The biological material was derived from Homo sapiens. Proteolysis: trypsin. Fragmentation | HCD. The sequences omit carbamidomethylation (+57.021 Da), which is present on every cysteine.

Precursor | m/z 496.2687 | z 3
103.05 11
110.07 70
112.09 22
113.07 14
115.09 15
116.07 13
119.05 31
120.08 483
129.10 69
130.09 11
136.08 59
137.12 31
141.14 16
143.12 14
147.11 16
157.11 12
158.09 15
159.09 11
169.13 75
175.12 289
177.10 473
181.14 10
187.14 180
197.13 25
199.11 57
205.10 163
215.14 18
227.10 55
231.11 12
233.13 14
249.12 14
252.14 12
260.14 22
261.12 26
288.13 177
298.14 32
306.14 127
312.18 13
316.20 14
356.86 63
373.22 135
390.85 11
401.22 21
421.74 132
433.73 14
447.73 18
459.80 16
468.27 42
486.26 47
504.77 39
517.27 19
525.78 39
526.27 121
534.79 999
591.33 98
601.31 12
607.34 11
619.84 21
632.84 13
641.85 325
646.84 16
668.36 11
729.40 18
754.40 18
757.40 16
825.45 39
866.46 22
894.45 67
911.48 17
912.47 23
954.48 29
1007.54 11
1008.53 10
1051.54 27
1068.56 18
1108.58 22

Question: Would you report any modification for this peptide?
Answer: No modifications to list.

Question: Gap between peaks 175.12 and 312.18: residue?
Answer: The difference is 137.06, which corresponds to histidine (H), residue mass 137.06.

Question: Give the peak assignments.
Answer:
ion	m/z
immonium H	110.07
immonium R-NH3	112.09
immonium F	120.08
y1-H2O	157.11
y1-NH3	158.09
y1	175.12
a2	177.10
int TI-CO	187.14
int TI-H2O	197.13
int PE-CO	199.11
b2	205.10
int TI	215.14
int PE	227.10
int FT-H2O	231.11
int FT	249.12
b3-H2O	288.13
int PEA	298.14
b3	306.14
y2	312.18
b4-H2O	401.22
y7^2+	421.74
y4	468.27
y8^2+	486.26
y9-H2O^2+	525.78
y9-NH3^2+	526.27
y9^2+	534.79
y10^2+	591.33
int PEAFR	601.31
y5-NH3	607.34
y11-H2O^2+	632.84
y11^2+	641.85
y6-NH3	754.40
y7-NH3	825.45
y8-NH3	954.48
y9-NH3	1051.54
y9	1068.56

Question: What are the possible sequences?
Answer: GFTIPEAFRGVHR
Posterior probability: 99%

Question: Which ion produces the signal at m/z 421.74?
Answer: At m/z 421.74 the ion is y7^2+, which denotes the last 7 residues (AFRGVHR), charge 2+.

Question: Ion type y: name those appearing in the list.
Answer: y1, y2, y4, y7, y8, y9, y10 and y11.

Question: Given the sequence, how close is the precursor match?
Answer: The deviation from the calculated m/z of 496.2686 is +0.1 ppm.